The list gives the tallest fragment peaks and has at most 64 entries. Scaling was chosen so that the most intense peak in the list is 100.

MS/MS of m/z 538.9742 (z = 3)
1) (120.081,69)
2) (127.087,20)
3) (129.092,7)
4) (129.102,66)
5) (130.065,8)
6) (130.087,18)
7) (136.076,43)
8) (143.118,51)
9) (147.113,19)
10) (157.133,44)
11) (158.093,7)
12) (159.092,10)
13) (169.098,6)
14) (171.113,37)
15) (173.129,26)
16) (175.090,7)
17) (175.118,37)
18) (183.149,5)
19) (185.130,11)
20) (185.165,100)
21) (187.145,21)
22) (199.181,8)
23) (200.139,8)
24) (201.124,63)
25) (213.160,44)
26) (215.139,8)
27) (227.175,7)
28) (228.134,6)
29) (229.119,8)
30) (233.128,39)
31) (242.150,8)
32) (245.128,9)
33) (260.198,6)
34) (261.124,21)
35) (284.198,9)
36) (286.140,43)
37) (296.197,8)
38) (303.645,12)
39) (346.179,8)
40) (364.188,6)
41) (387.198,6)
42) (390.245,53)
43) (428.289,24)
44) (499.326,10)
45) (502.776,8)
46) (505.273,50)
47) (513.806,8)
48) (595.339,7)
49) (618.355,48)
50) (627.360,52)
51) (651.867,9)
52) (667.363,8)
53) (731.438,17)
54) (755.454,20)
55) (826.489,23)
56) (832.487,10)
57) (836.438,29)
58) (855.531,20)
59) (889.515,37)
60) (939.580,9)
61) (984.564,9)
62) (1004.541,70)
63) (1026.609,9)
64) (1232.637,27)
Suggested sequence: LVAVDIDGTLLN[Deamidated]SKR [99%]
Mods: deamidation on N12; Chemical formula: C70H123N19O24; Calculated mass: 1613.8988 Da; Precursor error: +1.2 ppm; Cleavages seen: 11 of 14; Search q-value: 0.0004; Protein match: Sugar-phosphatase (yidA, A0AAX1K5X3); Position in protein: 5-19; Precursor neutral mass: 1613.901 Da
Fragment annotation:
1) (120.081,69) [?]
2) (127.087,20) [?]
3) (129.092,7) [?]
4) (129.102,66) [?]
5) (130.065,8) [?]
6) (130.087,18) [?]
7) (136.076,43) [?]
8) (143.118,51) [?]
9) (147.113,19) [?]
10) (157.133,44) [?]
11) (158.093,7) [y1-NH3]
12) (159.092,10) [?]
13) (169.098,6) [?]
14) (171.113,37) [?]
15) (173.129,26) [?]
16) (175.090,7) [?]
17) (175.118,37) [y1]
18) (183.149,5) [?]
19) (185.130,11) [?]
20) (185.165,100) [a2]
21) (187.145,21) [?]
22) (199.181,8) [?]
23) (200.139,8) [?]
24) (201.124,63) [?]
25) (213.160,44) [b2]
26) (215.139,8) [?]
27) (227.175,7) [?]
28) (228.134,6) [?]
29) (229.119,8) [?]
30) (233.128,39) [?]
31) (242.150,8) [?]
32) (245.128,9) [?]
33) (260.198,6) [?]
34) (261.124,21) [?]
35) (284.198,9) [b3]
36) (286.140,43) [internal-AVD]
37) (296.197,8) [?]
38) (303.645,12) [?]
39) (346.179,8) [?]
40) (364.188,6) [?]
41) (387.198,6) [?]
42) (390.245,53) [y3]
43) (428.289,24) [?]
44) (499.326,10) [?]
45) (502.776,8) [y9++]
46) (505.273,50) [y4]
47) (513.806,8) [?]
48) (595.339,7) [?]
49) (618.355,48) [y5]
50) (627.360,52) [?]
51) (651.867,9) [?]
52) (667.363,8) [?]
53) (731.438,17) [y6]
54) (755.454,20) [?]
55) (826.489,23) [?]
56) (832.487,10) [y7]
57) (836.438,29) [?]
58) (855.531,20) [?]
59) (889.515,37) [y8]
60) (939.580,9) [?]
61) (984.564,9) [?]
62) (1004.541,70) [y9]
63) (1026.609,9) [?]
64) (1232.637,27) [y11]

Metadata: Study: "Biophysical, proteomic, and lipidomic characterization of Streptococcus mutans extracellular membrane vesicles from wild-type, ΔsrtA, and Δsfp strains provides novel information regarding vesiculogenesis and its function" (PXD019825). Sampled organism(s): Streptococcus mutans serotype C. Recorded for this sample: material: cytoplasmic membrane; medium: Terleckyj defined medium; genotype: srtA deletion. Peptides were generated by digestion with trypsin. Spectra were acquired on Q Exactive HF.